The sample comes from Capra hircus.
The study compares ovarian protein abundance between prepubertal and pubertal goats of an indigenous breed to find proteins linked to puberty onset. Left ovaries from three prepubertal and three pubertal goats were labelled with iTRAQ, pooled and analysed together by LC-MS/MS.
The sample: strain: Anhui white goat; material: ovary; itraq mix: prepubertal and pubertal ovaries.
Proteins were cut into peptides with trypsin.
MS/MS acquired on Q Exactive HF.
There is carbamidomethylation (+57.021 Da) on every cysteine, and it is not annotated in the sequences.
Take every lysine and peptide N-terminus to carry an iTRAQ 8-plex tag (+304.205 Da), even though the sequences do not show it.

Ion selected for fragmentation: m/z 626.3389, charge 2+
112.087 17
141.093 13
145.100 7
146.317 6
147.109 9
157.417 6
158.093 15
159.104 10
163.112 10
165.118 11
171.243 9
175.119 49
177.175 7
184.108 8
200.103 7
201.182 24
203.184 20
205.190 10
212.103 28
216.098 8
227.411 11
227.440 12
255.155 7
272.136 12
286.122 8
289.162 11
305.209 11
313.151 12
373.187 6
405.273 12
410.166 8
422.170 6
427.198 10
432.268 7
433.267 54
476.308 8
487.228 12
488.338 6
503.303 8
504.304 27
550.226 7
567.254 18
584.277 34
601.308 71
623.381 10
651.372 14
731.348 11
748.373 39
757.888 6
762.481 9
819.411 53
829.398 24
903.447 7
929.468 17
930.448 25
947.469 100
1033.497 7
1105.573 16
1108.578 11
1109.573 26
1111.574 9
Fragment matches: 175.12 -> y1+, 289.16 -> y2+, 601.31 -> y5+, 748.37 -> y6+, 819.41 -> y7+, 433.27 -> b1+, 504.30 -> b2+, 651.37 -> b3+, 158.09 -> y1-NH3+, 272.14 -> y2-NH3+, 373.19 -> y3-NH3+, 487.23 -> y4-NH3+, 584.28 -> y5-NH3+, 731.35 -> y6-NH3+, 405.27 -> a1+, 476.31 -> a2+, 623.38 -> a3+, 184.11 -> internal PN-CO, 212.10 -> internal PN, 216.10 -> internal NT, 313.15 -> internal PNT, 112.09 -> immonium R-NH3
Call: QAFPNTNR
Probability: 0.90
Modified residues: only the fixed ones
Calculated mass: 1250.6674 Da
Precursor error: -3.3 ppm
Explained intensity: 49%
Backbone bonds with an ion: 5 of 7
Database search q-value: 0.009
Neutral mass: 1250.663 Da
Stretches of unproven order: P4-T6